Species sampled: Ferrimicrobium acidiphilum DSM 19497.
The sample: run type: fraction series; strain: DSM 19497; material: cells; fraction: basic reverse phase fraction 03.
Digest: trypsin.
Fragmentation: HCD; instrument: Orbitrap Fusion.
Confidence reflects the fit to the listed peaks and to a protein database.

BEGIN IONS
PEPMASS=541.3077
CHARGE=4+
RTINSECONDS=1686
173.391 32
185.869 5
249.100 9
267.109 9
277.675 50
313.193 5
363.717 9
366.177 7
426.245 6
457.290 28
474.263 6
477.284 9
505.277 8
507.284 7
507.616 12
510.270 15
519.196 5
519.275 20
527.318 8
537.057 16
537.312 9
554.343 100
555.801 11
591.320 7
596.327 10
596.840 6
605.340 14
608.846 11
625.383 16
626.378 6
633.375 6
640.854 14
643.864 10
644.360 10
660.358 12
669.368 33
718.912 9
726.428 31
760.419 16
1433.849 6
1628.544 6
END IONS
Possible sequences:
  EHVSKPVVAYVAGVTAPPGRK (prob. 99%)
Theoretical neutral mass: 2161.2008 Da
Error: +0.4 ppm
Intensity explained: 73%
Backbone bonds with an ion: 12 of 20
Source protein: Succinate--CoA ligase [ADP-forming] subunit alpha (sucD, A0A0D8FSZ0)
Precursor neutral mass: 2161.202 Da
Residues the ladder does not order: E1-H2, S4-V8, P18-K21
Fragment ions: 457.290: y4, 554.343: y5, 277.675: y5 2+, 625.383: y6, 313.193: y6 2+, 726.428: y7, 363.717: y7 2+, 477.284: y10 2+, 643.864: y13 2+, 267.109: b2, 366.177: b3, 474.263: b9 2+, 555.801: b10 2+, 605.340: b11 2+, 640.854: b12 2+, 669.368: b13 2+, 718.912: b14 2+, 537.312: y5-NH3, 249.100: b2-H2O, 660.358: b6-H2O, 596.327: b11-H2O 2+, 760.419: b15-H2O 2+, 537.057: parent-NH3 4+, 644.360: y13 2+ iso1